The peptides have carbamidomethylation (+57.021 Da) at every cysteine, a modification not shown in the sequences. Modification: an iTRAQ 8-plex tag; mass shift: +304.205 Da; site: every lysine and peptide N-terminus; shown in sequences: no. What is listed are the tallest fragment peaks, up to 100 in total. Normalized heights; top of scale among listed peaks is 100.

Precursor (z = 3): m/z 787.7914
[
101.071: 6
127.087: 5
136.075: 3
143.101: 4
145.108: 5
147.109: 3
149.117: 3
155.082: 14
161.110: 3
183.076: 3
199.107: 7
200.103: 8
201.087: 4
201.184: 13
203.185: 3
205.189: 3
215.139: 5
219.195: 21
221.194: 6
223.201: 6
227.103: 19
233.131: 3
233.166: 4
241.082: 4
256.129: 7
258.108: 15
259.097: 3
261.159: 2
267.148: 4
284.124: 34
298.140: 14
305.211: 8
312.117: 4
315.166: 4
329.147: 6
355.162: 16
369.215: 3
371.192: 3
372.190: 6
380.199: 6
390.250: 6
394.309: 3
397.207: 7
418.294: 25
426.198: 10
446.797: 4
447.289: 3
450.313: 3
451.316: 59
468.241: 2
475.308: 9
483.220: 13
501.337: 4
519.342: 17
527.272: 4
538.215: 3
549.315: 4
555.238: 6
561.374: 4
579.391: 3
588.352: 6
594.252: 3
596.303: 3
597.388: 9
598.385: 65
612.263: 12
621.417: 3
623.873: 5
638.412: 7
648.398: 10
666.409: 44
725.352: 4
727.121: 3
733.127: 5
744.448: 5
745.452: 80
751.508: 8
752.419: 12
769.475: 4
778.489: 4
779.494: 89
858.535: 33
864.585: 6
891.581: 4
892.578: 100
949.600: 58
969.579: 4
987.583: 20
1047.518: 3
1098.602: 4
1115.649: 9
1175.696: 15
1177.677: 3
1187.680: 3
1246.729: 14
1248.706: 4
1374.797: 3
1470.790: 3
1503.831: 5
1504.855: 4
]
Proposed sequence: LTFLIGPEAQEIFFK - 99%
Modified residues: only the fixed ones; Intensity explained: 74%; Backbone bonds with an ion: 13 of 14; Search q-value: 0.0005; Protein's organism: Phaeodactylum tricornutum; Stretches of unproven order: P7-E8
What each peak is:
- 101.071: Imm-Q
- 127.087: int(GP-CO)
- 155.082: int(GP)
- 183.076: int(EA-H2O)
- 199.107: int(PE-CO)
- 200.103: int(AQ)
- 201.087: int(EA)
- 227.103: int(PE)
- 233.166: int(FL-CO)
- 258.108: int(QE)
- 261.159: int(FL)
- 284.124: int(GPE)
- 298.140: int(PEA)
- 305.211: intact tag
- 329.147: int(EAQ)
- 355.162: int(GPEA)
- 371.192: int(QEI)
- 397.207: int(IGPE)
- 418.294: b1
- 426.198: int(PEAQ)
- 451.316: y1
- 501.337: b2-H2O
- 519.342: b2
- 549.315: y6-H2O(2+)
- 555.238: int(PEAQE)
- 598.385: y2
- 638.412: a3
- 648.398: b3-H2O
- 666.409: b3
- 745.452: y3
- 779.494: b4
- 858.535: y4
- 864.585: a5
- 892.578: b5
- 949.600: b6
- 987.583: y5
- 1098.602: y6-NH3
- 1175.696: b8
- 1246.729: b9
- 1374.797: b10
- 1503.831: b11

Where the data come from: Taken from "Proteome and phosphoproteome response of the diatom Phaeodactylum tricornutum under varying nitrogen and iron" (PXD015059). Source species: Phaeodactylum tricornutum. Conditions of this sample: material: cells. Enzyme used for proteolysis: trypsin. Note that the instrument was LTQ Orbitrap Velos.